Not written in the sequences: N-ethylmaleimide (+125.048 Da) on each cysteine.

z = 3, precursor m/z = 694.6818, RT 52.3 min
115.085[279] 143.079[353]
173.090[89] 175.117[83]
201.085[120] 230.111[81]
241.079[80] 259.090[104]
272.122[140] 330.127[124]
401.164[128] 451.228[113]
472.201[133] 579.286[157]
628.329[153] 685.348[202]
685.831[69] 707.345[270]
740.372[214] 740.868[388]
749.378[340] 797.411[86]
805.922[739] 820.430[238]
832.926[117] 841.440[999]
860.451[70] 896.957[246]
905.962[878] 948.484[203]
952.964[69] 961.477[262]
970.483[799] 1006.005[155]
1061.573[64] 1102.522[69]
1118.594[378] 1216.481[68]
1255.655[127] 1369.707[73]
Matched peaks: y1 +R (175.117), y3 +FE (451.228), y4 +Q (579.286), y5 +Q (707.345), y6 +I (820.430), y7 +Q (948.484), y8 +L (1061.573), y9 +G (1118.594), y10 +H (1255.655), y10(2+) (628.329), y11 +N (1369.707), y11(2+) (685.348), y12(2+) +Q (749.378), y13(2+) +I (805.922), y14(2+) +A (841.440), y15(2+) +E (905.962), y16(2+) +E (970.483), y17(2+) +A (1006.005), b2 +AA (143.079), b3 +E (272.122), b4 +E (401.164), b5 +A (472.201), y12-H2O(2+) (740.372), y12-NH3(2+) (740.868), y13-NH3(2+) (797.411), y14-NH3(2+) (832.926), y15-H2O(2+) (896.957), y16-H2O(2+) (961.477), a2 (115.085), internal AE-CO (173.090), internal AE (201.085), internal EE-H2O (241.079), internal EE (259.090), internal AEE (330.127)
Best hit: AAEEAIQNHGLQIQQFER [0.99]
Modified residues: none; Backbone bonds with an ion: 16 of 17; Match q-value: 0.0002; Observed mass: 2081.024 Da

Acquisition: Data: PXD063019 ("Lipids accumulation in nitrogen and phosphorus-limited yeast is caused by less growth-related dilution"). Species listed for the study: Yarrowia lipolytica and Rhodotorula toruloides. Conditions of this sample: strain: IFO0880; material: cells; method: label-free data-dependent acquisition, Orbitrap Fusion Lumos. Proteins were digested with trypsin. MS2 fragmentation method: HCD.